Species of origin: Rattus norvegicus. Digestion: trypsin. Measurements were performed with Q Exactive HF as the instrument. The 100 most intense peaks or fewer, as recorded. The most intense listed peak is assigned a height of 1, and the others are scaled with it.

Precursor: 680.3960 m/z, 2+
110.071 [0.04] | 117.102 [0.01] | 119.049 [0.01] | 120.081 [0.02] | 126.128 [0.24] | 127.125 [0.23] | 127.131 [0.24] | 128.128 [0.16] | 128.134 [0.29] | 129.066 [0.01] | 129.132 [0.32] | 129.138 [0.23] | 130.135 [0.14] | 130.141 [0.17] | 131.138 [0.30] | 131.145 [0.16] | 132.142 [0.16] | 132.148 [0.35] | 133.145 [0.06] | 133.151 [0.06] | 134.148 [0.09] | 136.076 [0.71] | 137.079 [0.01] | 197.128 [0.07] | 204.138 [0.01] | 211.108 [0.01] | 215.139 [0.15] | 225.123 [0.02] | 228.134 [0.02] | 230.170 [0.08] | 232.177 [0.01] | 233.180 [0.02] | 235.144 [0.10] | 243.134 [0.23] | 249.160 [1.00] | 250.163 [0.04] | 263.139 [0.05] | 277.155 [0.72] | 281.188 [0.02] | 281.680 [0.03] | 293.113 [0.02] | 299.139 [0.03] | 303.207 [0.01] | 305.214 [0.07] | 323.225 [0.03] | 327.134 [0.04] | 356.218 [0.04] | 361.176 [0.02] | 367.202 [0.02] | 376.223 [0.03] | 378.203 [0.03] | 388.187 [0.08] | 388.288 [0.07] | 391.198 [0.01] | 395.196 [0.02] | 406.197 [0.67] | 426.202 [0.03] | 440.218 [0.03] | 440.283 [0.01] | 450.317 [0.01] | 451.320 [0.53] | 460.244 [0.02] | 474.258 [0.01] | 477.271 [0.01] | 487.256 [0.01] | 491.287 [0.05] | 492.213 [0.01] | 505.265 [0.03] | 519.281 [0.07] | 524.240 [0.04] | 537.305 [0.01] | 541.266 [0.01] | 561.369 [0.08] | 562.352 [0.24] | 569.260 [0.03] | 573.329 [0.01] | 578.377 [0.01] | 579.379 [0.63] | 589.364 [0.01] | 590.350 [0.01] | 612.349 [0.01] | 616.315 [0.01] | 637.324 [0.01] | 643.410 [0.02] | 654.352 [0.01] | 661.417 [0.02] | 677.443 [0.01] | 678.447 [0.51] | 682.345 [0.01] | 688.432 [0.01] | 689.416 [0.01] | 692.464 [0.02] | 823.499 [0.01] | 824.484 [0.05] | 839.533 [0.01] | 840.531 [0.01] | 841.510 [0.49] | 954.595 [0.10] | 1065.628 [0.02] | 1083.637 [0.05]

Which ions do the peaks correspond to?
126.128 [reporter] | 127.125 [reporter] | 127.131 [reporter] | 128.128 [reporter] | 128.134 [reporter] | 129.132 [reporter] | 129.138 [reporter] | 130.135 [reporter] | 130.141 [reporter] | 131.138 [reporter] | 131.145 [reporter] | 132.142 [reporter] | 132.148 [reporter] | 133.145 [reporter] | 133.151 [reporter] | 134.148 [reporter] | 136.076 [Y immonium] | 137.079 [Y immonium isotope] | 215.139 [internal IE-CO] | 225.123 [internal IE-H2O] | 228.134 [internal VQ] | 235.144 [internal YV-CO] | 243.134 [internal IE] | 249.160 [a2] | 250.163 [a2 isotope] | 263.139 [internal YV] | 277.155 [b2] | 305.214 [tag ion] | 356.218 [internal IEI] | 376.223 [internal IYV] | 378.203 [a3] | 388.187 [b3-H2O] | 391.198 [internal YVQ] | 406.197 [b3] | 451.320 [y1] | 491.287 [a4] | 505.265 [internal EIYV] | 519.281 [b4] | 561.369 [y2-H2O] | 562.352 [y2-NH3] | 579.379 [y2] | 590.350 [y7-NH3^2] | 654.352 [a5] | 661.417 [y3-NH3] | 678.447 [y3] | 682.345 [b5] | 823.499 [y4-H2O] | 824.484 [y4-NH3] | 841.510 [y4] | 954.595 [y5] | 1065.628 [y6-H2O] | 1083.637 [y6]

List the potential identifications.
* YIEIYVQK(tmtpro) | 99%

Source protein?
Clathrin heavy chain 1 (Cltc, P11442), residues 799 to 806.

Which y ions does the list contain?
y1, y2, y3, y4, y5 and y6.